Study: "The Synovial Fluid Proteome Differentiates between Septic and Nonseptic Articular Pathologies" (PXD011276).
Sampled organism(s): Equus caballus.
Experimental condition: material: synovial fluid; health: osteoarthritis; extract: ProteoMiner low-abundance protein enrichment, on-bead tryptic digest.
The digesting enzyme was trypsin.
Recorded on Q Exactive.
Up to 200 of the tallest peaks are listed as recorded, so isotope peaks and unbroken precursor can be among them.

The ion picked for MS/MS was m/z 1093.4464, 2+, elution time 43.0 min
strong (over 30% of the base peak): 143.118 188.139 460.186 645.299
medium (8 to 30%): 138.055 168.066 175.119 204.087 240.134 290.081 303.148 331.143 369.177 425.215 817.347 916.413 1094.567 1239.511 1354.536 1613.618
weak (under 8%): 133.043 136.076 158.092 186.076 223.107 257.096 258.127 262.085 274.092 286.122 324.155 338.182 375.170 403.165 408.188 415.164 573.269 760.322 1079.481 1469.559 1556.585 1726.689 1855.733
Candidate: [Carbamidomethyl]-LC[Carbamidomethyl]EIGSDDC[Carbamidomethyl]YVGDGYSYR
Chance of being right: 85%
Mods: carbamidomethylation on the N-terminus, carbamidomethylation on C2 and carbamidomethylation on C9
Theoretical neutral mass: 2184.8728 Da
Mass error: +2.5 ppm
Intensity explained: 70%
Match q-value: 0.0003
Source protein: Factor VII-activating protease (HABP2, A0A5F5PJC3)
Residues: 145-162
Order not shown by the fragments: L1-C2, G14-Y15
Ion assignments: 175.12: y1 +R; 338.18: y2 +Y; 425.22: y3 +S; 645.30: y5 +GY; 760.32: y6 +D; 817.35: y7 +G; 916.41: y8 +V; 1079.48: y9 +Y; 1239.51: y10 +C[Carbamidomethyl]; 1354.54: y11 +D; 1469.56: y12 +D; 1556.59: y13 +S; 1613.62: y14 +G; 1726.69: y15 +I; 1855.73: y16 +E; 331.14: b2 +[Carbamidomethyl]-LC[Carbamidomethyl]; 460.19: b3 +E; 573.27: b4 +I; 158.09: y1-NH3; 408.19: y3-NH3; 143.12: a1; 303.15: a2; 262.09: internal C[Carbamidomethyl]E-CO; 290.08: internal C[Carbamidomethyl]E; 403.17: internal C[Carbamidomethyl]EI; 133.04: imm(C(cam)); 136.08: imm(Y)